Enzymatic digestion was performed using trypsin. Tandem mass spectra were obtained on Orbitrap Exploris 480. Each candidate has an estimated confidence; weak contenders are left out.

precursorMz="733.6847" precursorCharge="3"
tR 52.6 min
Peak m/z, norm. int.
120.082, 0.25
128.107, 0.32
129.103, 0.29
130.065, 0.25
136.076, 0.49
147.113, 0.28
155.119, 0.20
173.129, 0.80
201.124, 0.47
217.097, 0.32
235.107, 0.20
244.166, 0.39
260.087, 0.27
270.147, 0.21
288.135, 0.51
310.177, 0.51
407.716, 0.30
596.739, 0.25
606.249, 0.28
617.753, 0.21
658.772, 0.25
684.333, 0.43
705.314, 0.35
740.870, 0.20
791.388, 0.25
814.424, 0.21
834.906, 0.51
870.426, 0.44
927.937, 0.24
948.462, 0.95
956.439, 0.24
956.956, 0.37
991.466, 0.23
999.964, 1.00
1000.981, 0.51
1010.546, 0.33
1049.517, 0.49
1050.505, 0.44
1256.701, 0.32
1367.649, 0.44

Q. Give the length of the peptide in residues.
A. 21 residues in total.

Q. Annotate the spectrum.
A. 147.113 [y1] | 310.177 [y2] | 1367.649 [y12] | 684.333 [y12²⁺] | 740.870 [y13²⁺] | 791.388 [y14²⁺] | 834.906 [y15²⁺] | 870.426 [y16²⁺] | 927.937 [y17²⁺] | 956.439 [y18²⁺] | 999.964 [y19²⁺] | 1050.505 [y20²⁺] | 201.124 [b2] | 129.103 [y1-H2O] | 948.462 [y8-NH3] | 991.466 [y19-NH3²⁺] | 270.147 [b3-H2O] | 173.129 [a2] | 260.087 [internal SGD] | 136.076 [Imm-Y]

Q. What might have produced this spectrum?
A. VTSGDASTISDEAARLDAEYK
Chance of being right: 99%